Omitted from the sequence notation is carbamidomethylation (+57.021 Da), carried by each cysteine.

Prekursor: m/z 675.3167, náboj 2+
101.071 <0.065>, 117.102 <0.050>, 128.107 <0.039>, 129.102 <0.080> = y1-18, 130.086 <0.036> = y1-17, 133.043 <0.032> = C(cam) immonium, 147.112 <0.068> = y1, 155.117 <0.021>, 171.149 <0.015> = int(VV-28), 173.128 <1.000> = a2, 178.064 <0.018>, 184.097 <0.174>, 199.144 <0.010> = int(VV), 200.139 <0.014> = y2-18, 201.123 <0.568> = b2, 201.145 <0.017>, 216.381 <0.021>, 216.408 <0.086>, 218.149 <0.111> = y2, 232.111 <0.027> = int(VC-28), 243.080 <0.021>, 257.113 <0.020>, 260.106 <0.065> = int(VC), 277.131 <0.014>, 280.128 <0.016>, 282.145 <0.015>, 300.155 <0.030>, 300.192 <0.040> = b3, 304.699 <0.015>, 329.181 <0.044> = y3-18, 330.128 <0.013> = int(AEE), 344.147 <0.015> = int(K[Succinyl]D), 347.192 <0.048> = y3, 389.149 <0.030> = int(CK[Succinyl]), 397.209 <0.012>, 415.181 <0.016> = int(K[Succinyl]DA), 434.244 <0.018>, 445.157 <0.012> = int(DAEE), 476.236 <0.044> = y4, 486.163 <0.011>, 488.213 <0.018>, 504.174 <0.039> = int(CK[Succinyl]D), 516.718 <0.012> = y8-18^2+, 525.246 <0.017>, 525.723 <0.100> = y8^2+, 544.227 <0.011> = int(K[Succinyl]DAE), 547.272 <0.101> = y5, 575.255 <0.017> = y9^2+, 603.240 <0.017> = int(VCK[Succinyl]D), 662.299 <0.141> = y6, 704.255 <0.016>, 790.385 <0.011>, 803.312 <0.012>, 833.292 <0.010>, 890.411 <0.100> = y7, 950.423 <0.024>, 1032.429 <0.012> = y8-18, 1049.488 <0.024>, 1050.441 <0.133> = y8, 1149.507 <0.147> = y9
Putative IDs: {"TVVCK[Succinyl]DAEEAK": "probable, 90%"}
Calculated mass: 1348.6180 Da
Intensity explained: 80%
Cleavages seen: 9 of 10
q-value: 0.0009
Protein match: Aspartate aminotransferase, mitochondrial (Got2, P05202)
Organism: Mus musculus
Observed mass: 1348.619 Da
Peptide ends: one end was not made by the enzyme

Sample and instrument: The sample was sourced from Mus musculus. For digestion, trypsin was used. Spectra from Q Exactive HF, fragmentation method HCD.